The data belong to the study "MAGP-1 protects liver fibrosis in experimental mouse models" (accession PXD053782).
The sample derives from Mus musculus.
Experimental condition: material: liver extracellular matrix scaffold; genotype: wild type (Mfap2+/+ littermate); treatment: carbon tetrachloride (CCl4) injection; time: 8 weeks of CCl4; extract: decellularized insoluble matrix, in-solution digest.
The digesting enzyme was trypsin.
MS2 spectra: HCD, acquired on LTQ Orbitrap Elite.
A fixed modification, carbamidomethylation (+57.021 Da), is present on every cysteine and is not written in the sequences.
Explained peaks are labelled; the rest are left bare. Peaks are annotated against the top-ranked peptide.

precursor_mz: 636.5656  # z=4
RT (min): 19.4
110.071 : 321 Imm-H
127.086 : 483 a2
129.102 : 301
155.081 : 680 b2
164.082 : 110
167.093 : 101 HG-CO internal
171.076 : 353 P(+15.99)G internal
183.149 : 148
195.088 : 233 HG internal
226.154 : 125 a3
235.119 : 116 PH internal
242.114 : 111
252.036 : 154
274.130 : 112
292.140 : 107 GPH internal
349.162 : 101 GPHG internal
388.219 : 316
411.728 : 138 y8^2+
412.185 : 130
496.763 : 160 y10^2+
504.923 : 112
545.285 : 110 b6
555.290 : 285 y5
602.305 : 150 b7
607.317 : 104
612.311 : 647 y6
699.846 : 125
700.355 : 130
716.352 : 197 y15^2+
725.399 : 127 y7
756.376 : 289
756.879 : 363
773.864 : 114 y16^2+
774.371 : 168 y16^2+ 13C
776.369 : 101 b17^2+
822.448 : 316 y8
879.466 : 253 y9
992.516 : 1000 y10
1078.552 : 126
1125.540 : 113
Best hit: GPVGPHGPP(+15.99)GKDGTSGHP(+15.99)GPIGP(+15.99)P(+15.99)GPR
Reliability: speculative
Other possibilities: GPVGPHGPP(+15.99)GKDGTSGHP(+15.99)GPIGPP(+15.99)GP(+15.99)R (speculative)
Precursor neutral mass: 2542.233 Da